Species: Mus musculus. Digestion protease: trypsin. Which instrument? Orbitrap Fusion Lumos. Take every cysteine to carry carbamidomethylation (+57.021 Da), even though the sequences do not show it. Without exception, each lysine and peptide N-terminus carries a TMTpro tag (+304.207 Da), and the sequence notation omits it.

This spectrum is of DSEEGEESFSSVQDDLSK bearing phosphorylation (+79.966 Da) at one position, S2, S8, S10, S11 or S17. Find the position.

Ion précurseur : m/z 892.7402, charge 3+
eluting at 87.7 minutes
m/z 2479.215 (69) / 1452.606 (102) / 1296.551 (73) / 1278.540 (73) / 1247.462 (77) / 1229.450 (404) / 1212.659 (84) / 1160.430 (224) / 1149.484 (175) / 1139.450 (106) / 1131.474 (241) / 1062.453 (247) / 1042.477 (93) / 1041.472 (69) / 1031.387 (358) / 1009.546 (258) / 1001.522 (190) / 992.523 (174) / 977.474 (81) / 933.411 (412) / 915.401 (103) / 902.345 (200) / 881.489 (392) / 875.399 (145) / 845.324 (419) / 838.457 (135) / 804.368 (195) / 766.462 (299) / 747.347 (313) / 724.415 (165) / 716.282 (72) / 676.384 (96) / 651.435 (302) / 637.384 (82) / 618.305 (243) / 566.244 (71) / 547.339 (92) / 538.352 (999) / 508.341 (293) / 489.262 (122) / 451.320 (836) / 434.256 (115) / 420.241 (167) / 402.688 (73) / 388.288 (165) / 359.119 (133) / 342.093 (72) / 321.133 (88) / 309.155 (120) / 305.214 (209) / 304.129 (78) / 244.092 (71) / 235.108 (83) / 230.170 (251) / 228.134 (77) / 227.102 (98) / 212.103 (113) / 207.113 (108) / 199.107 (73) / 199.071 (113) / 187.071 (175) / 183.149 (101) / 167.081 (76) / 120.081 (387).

The peptide is DS[Phospho]EEGEESFSSVQDDLSK, with the modification on S2. The fragment evidence, b_4 at 845.324, b_6 at 1031.387 and b_7 at 1160.430, agrees with S2 but not with S8. The ion evidence from b_4 at 845.324, b_6 at 1031.387 and b_7 at 1160.430 matches a modified S2 and not a modification on S10. The assignment to S2 agrees with b_4 at 845.324, b_6 at 1031.387 and b_7 at 1160.430, while the assignment to S11 does not.

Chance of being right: 0.99
Peaks accounted for: 538.352 (y_2); 451.320 (y_1); 845.324 (b_4); 933.411 (b_6-H3PO4); 1229.450 (b_8-H2O); 881.489 (y_5); 120.081 (F immonium); 1031.387 (b_6); 747.347 (b_4-H3PO4); 651.435 (y_3); 766.462 (y_4); 1009.546 (y_6); 1062.453 (b_7-H3PO4); 618.305 (b_3-H3PO4); 1160.430 (b_7); 305.214 (tag ion); 902.345 (b_5); 804.368 (b_5-H3PO4); 187.071 (internal EG); 1149.484 (b_8-H3PO4); 992.523 (y_6-NH3); 420.241 (b_1); 359.119 (internal QDD); 489.262 (b_2-H3PO4); 207.113 (internal SF-CO); 235.108 (internal SF); 1247.462 (b_8); 228.134 (internal VQ); 1296.551 (b_9-H3PO4); 716.282 (b_3); 244.092 (internal QD)